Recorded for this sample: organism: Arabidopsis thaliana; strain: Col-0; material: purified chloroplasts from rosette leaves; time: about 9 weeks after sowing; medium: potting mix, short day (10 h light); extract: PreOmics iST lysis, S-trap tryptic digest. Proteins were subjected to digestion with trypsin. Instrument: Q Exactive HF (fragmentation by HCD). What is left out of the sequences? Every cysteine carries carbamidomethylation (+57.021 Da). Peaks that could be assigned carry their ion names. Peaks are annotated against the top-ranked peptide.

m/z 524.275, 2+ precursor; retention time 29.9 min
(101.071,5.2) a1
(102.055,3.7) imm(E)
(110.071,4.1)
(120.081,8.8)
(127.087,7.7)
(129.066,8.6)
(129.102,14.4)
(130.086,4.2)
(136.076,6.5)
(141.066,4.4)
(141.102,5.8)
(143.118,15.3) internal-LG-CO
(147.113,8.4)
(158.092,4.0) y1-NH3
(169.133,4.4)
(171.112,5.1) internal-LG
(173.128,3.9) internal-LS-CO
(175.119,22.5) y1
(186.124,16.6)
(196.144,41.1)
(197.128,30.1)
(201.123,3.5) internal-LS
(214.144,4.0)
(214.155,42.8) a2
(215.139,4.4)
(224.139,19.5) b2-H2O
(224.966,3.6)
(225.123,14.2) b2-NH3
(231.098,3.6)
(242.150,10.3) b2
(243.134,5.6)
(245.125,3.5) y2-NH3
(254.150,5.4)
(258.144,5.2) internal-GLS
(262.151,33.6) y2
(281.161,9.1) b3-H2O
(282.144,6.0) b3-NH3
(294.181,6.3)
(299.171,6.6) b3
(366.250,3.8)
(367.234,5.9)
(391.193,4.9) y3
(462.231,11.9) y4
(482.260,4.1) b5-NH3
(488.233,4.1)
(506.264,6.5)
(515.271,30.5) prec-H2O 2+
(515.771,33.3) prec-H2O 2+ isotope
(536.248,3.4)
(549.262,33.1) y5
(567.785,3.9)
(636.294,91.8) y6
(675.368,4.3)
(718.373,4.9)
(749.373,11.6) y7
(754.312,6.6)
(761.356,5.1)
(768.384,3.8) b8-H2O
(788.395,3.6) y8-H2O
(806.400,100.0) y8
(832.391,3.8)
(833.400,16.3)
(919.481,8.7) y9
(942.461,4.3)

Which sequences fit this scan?
QLGLSSAESR [99%]

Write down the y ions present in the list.
y1, y2, y3, y4, y5, y6, y7, y8 and y9.

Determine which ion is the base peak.
Peak m/z 806.400 -> y8: the last 8 residues (GLSSAESR), charge 1+.

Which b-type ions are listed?
b2 and b3.